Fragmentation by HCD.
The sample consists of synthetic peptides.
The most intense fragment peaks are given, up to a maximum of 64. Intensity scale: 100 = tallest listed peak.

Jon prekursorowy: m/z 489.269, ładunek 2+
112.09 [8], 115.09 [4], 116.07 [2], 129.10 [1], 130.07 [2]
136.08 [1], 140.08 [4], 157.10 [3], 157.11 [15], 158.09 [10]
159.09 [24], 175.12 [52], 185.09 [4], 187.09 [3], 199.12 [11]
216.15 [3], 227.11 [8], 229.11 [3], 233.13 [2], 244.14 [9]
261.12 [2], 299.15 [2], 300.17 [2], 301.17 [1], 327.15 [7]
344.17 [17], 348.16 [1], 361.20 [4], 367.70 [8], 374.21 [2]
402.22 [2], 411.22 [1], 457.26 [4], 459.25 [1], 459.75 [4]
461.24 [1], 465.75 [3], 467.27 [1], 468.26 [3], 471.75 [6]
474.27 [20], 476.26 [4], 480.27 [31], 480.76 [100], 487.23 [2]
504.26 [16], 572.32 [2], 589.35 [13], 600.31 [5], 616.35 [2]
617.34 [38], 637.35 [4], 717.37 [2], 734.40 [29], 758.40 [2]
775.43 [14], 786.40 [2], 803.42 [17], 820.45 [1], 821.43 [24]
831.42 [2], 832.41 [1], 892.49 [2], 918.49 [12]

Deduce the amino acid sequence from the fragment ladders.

The neutral mass of the precursor (m/z 489.269, 2+) is 976.523 Da.

For the y series, read from the C-terminus and start from water plus a proton (19.018):
y1 175.12: +156.10 = R
y2 361.20: +186.08 = W
y4 637.35: +276.15 = a mass that would fit L/I + Y
y5 734.40: +97.05 = P
y6 821.43: +87.03 = S
Delta mass, final y ion to intact peptide (MH+): 156.10 = R

With a proton (1.007) as the starting point, the b ladder from the N-terminus reads:
b2 244.14: +243.13 = a mass that would fit D + K, or R + S
b4 504.26: +260.12 = a mass that would fit L/I + M(+15.99), or P + Y
b5 617.34: +113.08 = L/I
b6 803.42: +186.08 = W
Spacing between the final b ion and MH+ minus water: 156.10 = R

From b 504.26, y 637.35 and the neutral mass: 163.07 = Y

We match the spectrum to RSPYLWR, calculated mass 976.524 Da. The steps do not tell L from I, so the letters chosen there are not shown by the ladders.

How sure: 99%
Assigned peaks: 480.76 parent-NH3^2 | 175.12 y1 | 617.34 b5 | 480.27 parent-H2O^2 | 734.40 y5 | 159.09 Imm-W | 821.43 y6 | 344.17 y2-NH3 | 803.42 b6 | 504.26 b4 | 157.11 y1-H2O | 775.43 a6 | 589.35 a5 | 158.09 y1-NH3 | 244.14 b2 | 367.70 y5^2 | 227.11 b2-NH3 | 112.09 Imm-R-NH3 | 600.31 b5-NH3 | 361.20 y2 | 637.35 y4 | 185.09 int(SP) | 476.26 a4 | 457.26 y3-NH3 | 216.15 a2 | 157.10 int(SP-CO) | 402.22 b6^2 | 374.21 int(PYL) | 261.12 int(PY) | 487.23 b4-NH3 | 786.40 b6-NH3 | 300.17 b5-H2O^2 | 717.37 y5-NH3 | 233.13 int(PY-CO) | 136.08 Imm-Y | 411.22 y6^2 | 348.16 int(SPY) | 461.24 int(SPYL)